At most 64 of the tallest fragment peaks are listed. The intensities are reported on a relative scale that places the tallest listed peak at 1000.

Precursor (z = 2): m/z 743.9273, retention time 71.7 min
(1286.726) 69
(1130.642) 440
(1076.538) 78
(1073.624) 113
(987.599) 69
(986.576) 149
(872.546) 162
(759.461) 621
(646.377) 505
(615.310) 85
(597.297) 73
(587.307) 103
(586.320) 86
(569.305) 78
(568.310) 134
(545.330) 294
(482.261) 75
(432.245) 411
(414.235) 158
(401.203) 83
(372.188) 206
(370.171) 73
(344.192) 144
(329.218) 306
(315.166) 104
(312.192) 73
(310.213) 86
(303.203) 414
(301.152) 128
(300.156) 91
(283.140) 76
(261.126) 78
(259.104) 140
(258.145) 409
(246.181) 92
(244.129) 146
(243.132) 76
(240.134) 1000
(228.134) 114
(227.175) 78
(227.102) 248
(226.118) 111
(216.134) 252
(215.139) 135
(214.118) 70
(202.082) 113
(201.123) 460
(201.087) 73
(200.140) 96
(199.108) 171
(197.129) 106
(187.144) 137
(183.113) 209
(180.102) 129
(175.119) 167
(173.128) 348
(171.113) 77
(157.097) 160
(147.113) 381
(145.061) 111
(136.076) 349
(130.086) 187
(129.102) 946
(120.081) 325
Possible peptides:
- ISGVGSNILTIEGVK (prob. 99%)
Modifications: none; Elemental formula: C65H115N17O22; Monoisotopic mass: 1485.8403 Da; Error: -0.1 ppm; Backbone bonds with an ion: 12 of 14; Taxon: Treponema denticola
Fragment matches: y1 at 147.113, y2 at 246.181, y3 at 303.203, y4 at 432.245, y5 at 545.330, y6 at 646.377, y7 at 759.461, y8 at 872.546, y10 at 1073.624, y11 at 1130.642, y13 at 1286.726, b2 at 201.123, b3 at 258.145, b5 at 414.235, b7 at 615.310, y1-H2O at 129.102, y1-NH3 at 130.086, b2-H2O at 183.113, b3-H2O at 240.134, b7-H2O at 597.297, a2 at 173.128, int(SG) at 145.061, int(GV) at 157.097, int(LT-CO) at 187.144, int(LT-H2O) at 197.129, int(NI-CO) at 200.140, int(SN) at 202.082, int(GVG) at 214.118, int(LT) at 215.139, int(SGV-H2O) at 226.118, int(IL) at 227.175, int(NI) at 228.134, int(IE) at 243.132, int(SGV) at 244.129, int(GSN) at 259.104, int(IEG) at 300.156, int(SGVG) at 301.152, int(SNI) at 315.166, int(GSNI) at 372.188, int(TIEG) at 401.203

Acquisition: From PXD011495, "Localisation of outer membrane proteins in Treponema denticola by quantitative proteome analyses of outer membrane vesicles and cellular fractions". In terms of species, the sample is from Treponema denticola ATCC 35405. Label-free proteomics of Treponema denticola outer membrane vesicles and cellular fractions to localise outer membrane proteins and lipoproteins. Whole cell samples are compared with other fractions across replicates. Sample conditions: strain: ATCC 35405. Cleavage enzyme: trypsin. Data were collected on Q Exactive.